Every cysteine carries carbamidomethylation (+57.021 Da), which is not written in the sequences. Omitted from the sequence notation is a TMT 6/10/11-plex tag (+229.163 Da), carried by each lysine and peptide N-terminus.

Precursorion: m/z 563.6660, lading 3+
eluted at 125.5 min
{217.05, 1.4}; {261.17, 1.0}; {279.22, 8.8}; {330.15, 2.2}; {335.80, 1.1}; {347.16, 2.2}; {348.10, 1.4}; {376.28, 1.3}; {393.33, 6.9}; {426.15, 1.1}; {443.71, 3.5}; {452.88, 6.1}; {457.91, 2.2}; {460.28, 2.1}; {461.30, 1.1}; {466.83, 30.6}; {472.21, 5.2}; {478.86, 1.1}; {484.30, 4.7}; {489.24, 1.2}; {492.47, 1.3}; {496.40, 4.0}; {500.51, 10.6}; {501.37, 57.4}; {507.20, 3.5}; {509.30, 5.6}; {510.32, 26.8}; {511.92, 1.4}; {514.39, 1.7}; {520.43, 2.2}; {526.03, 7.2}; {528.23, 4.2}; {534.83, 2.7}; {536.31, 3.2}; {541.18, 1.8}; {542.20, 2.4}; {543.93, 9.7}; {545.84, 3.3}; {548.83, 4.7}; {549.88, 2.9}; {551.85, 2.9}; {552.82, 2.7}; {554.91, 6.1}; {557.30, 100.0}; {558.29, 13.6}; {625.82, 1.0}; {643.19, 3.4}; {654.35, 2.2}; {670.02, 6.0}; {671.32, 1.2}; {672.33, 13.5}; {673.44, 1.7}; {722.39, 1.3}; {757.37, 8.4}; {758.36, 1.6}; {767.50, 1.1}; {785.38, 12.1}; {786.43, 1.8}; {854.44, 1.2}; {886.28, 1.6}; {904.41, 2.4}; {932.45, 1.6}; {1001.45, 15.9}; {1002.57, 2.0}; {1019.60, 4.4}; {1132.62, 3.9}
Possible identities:
#1 IESILM(+15.99)SLPLTAR - very strong
Modifications: oxidation on M6
Calculated monoisotopic mass: 1687.9745 Da
Species: Mus musculus
Precursor neutral mass: 1687.976 Da
Residues whose order the peaks leave open: I1-E2, S3-I4, T11-R13
Assigned peaks: 557.30 y(5); 501.37 b(7)-H2O++; 466.83 b(6)++; 510.32 b(7)++; 1001.45 b(7)-H2O; 558.29 y(5) M+1; 672.33 b(4); 785.38 b(5); 279.22 y(5)++; 757.37 y(7); 452.88 y(8)++; 509.30 y(9)++; 472.21 b(2); 1019.60 b(7); 1132.62 b(8); 443.71 y(8)-H2O++; 904.41 y(8); 347.16 y(3); 330.15 y(3)-NH3; 654.35 b(4)-H2O; 460.28 y(4); 1002.57 b(7)-H2O M+1; 786.43 b(5) M+1; 673.44 b(4) M+1; 932.45 b(6); 758.36 y(7) M+1

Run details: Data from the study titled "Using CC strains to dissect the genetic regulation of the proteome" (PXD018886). This one is from Mus musculus. Liver proteomes from male and female mice of 58 Collaborative Cross inbred strains were profiled to study genetic and sex regulation of protein abundance and map protein QTLs. Samples were multiplexed in twelve TMT11plex sets with a pooled reference channel, each fractionated before LC-MS/MS. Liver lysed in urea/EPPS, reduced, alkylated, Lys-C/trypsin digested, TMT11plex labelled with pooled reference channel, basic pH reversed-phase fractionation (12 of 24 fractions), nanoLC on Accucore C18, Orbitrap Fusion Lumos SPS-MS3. Sample details: material: liver; strain: Collaborative Cross inbred strains (mixed); mixed: 10 Collaborative Cross mice of both sexes plus pooled reference channel. The proteins were cleaved with trypsin. Precursors were fragmented using CID; instrument: Orbitrap Fusion Lumos. MS2 resolution: low (0.5 m/z tolerance).